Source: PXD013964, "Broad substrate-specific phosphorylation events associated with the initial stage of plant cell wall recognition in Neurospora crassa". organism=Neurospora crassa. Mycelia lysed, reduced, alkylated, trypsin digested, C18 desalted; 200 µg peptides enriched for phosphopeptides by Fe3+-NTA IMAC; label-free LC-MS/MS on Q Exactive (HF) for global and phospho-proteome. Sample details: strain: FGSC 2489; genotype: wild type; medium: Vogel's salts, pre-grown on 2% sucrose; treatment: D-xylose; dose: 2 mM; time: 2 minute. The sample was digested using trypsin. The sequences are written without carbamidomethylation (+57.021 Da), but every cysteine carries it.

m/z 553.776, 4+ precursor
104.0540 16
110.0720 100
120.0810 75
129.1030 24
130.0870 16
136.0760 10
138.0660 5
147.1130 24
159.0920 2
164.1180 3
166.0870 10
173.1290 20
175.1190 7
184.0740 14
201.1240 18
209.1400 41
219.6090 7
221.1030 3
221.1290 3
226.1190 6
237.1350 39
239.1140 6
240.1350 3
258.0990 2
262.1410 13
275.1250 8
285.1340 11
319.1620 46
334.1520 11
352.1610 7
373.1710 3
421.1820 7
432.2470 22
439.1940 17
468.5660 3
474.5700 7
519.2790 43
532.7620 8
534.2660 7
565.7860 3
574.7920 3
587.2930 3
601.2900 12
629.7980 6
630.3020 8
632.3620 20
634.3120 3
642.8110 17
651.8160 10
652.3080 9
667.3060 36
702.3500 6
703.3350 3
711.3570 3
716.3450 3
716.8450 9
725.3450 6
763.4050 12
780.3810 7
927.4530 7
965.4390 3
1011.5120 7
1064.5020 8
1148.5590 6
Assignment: HVDSLDIFHHTFMLSLGDK - 0.99
Monoisotopic mass: 2211.0783 Da
Cleavages seen: 16 of 18
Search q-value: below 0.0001
Source protein: S-adenosyl-L-methionine-dependent methyltransferase (NCU04909, Q7S3V8)
Location: 115-133
Protein's organism: Neurospora crassa
Order not fixed by the main ion series: H1-V2, L5-D6
Peak assignments: imm. M = 104.0540; imm. H = 110.0720; imm. F = 120.0810; y(1)-H2O = 129.1030; y(1)-NH3 = 130.0870; y(1) = 147.1130; int SL-CO = 173.1290; int SL = 201.1240; a(2) = 209.1400; int HT-H2O = 221.1030; b(2) = 237.1350; int HT = 239.1140; y(2) = 262.1410; int HH = 275.1250; int FH = 285.1340; y(3) = 319.1620; b(6)++ = 334.1520; b(3) = 352.1610; int SLGD = 373.1710; b(4)-H2O = 421.1820; y(4) = 432.2470; b(4) = 439.1940; y(5) = 519.2790; b(9)++ = 532.7620; b(5)-H2O = 534.2660; y(10)-H2O++ = 565.7860; y(10)++ = 574.7920; b(10)++ = 601.2900; y(6) = 632.3620; y(11)-H2O++ = 634.3120; b(11)-H2O++ = 642.8110; b(11)++ = 651.8160; b(6) = 667.3060; b(12)-H2O++ = 716.3450; y(12)++ = 716.8450; b(12)++ = 725.3450; y(7) = 763.4050; b(7) = 780.3810; b(8) = 927.4530; y(9) = 1011.5120; b(9) = 1064.5020; y(10) = 1148.5590